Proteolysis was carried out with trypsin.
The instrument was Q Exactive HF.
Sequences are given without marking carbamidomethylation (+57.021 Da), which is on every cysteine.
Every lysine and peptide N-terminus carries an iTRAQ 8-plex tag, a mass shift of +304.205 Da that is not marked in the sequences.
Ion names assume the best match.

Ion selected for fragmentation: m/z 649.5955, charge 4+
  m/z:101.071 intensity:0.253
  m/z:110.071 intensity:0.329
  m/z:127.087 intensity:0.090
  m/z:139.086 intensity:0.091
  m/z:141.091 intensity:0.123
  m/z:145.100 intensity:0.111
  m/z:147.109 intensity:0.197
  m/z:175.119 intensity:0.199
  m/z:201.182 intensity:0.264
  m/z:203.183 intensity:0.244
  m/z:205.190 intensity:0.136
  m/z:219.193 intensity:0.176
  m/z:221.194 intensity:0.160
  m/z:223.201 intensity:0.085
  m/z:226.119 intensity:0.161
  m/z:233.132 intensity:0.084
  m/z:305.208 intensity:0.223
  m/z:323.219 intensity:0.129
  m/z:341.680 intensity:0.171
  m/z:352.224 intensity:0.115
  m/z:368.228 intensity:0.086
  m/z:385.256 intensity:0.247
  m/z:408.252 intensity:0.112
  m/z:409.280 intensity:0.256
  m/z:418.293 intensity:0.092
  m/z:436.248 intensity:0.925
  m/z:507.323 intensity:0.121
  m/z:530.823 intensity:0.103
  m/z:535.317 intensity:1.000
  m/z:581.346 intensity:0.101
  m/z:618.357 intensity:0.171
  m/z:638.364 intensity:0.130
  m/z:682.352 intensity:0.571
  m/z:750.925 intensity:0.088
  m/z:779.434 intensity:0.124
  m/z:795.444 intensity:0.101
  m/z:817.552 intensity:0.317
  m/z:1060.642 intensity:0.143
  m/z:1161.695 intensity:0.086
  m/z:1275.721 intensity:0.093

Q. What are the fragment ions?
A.
ion	m/z
imm Q	101.071
y1	175.119
internal PQ	226.119
y3-17	368.228
y3	385.256
a1	408.252
y4^2	409.280
b1	436.248
a2	507.323
y7^2	530.823
b2	535.317
y8^2	581.346
b3-64	618.357
y9^2	638.364
b3	682.352
y11^2	750.925
y12^2	779.434
b4	795.444
y4	817.552
y7	1060.642
y8	1161.695
y9	1275.721

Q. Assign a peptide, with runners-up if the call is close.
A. {"MVM[+15.9949]IQDGPQNTGADKPLR": "almost certain"}

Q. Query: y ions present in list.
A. y1, y3, y4, y7, y8, y9, y11 and y12.

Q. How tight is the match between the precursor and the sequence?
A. Referenced to the computed m/z of 649.6015, the error is -9.3 ppm.

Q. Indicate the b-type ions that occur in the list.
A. b1, b2, b3 and b4.

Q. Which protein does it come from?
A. Far upstream element-binding protein 1 (FUBP1, A0A452EGN5), residues 240 to 257; the same sequence is also encoded elsewhere (other genes: 2).